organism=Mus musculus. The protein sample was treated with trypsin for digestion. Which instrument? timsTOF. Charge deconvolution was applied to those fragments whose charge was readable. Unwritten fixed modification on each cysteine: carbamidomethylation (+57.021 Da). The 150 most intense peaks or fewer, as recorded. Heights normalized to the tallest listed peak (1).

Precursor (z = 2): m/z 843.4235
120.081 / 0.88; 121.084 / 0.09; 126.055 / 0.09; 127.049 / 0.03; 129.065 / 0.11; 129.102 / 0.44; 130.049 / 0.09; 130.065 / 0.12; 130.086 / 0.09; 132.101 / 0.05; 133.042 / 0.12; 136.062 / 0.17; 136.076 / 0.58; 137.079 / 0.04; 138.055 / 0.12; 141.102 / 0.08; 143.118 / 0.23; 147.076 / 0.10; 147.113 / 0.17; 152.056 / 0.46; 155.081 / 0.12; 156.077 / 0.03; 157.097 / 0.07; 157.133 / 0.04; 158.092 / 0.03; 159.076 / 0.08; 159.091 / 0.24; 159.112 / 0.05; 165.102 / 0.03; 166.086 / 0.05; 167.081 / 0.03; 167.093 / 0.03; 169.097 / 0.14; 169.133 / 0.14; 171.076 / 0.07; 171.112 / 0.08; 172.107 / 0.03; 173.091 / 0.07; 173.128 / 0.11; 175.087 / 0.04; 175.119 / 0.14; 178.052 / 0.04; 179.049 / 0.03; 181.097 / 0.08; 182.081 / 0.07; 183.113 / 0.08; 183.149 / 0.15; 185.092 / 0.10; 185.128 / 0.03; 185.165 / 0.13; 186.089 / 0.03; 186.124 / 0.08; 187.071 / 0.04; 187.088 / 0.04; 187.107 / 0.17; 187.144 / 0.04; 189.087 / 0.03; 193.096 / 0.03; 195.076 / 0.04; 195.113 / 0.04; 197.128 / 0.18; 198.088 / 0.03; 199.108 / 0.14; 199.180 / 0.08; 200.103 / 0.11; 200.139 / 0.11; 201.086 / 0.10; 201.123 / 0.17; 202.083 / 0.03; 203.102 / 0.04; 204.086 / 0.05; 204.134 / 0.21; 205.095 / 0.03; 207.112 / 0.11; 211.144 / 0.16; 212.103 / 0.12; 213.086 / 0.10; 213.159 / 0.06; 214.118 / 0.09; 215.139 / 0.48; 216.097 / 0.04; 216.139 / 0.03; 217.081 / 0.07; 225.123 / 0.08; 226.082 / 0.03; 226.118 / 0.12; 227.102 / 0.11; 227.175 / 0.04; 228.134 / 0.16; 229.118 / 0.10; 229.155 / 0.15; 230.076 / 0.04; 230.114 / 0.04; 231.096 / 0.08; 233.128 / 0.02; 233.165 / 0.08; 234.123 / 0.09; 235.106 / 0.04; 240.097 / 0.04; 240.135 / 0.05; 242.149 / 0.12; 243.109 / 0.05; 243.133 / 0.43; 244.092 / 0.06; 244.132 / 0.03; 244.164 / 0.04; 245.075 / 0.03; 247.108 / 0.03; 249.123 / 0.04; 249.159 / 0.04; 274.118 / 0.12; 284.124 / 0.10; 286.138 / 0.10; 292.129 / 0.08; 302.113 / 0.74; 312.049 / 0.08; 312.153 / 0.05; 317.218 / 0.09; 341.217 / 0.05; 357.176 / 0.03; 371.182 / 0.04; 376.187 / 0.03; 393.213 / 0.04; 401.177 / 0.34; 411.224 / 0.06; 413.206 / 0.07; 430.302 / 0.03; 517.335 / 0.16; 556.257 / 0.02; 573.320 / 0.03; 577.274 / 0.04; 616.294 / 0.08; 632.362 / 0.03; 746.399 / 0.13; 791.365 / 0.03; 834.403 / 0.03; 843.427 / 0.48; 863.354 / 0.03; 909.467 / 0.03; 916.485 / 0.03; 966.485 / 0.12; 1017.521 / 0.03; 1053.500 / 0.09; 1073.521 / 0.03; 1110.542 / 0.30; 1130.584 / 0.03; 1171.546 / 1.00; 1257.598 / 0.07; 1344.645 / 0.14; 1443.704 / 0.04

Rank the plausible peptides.
EIVSFGSGYGGN(+0.98)SLLGK (95%)

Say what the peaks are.
imm F at 120.081, imm Y at 136.076, precursor²⁺ at 843.427, a2 at 215.139, y1-H2O at 129.102, b2 at 243.133, y12 at 1110.542, y2 at 204.134, y1 at 147.113, y2-NH3 at 187.107, y5 at 517.335, y14 at 1344.645, y8 at 746.399, y10 at 966.485, int. SFG-H2O at 274.118, y3 at 317.218, y1-NH3 at 130.086, imm F M+1 at 121.084, b2-H2O at 225.123, y2-H2O at 186.124, int. SFG at 292.129, y13 at 1257.598, b4-H2O at 411.224, int. GGN(+0.98) at 230.076, imm Y M+1 at 137.079, y15 at 1443.704, int. GSG at 202.083, precursor-H2O²⁺ at 834.403, y9 at 909.467, y6 at 632.362, y4 at 430.302

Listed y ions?
y1, y2, y3, y4, y5, y6, y8, y9, y10, y12, y13, y14 and y15.

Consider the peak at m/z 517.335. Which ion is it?
The peak at m/z 517.335 is y5: the last 5 residues (SLLGK), charge 1+.

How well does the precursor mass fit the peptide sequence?
Against the calculated m/z of 843.4227, the error is +1.0 ppm.

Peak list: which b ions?
b2.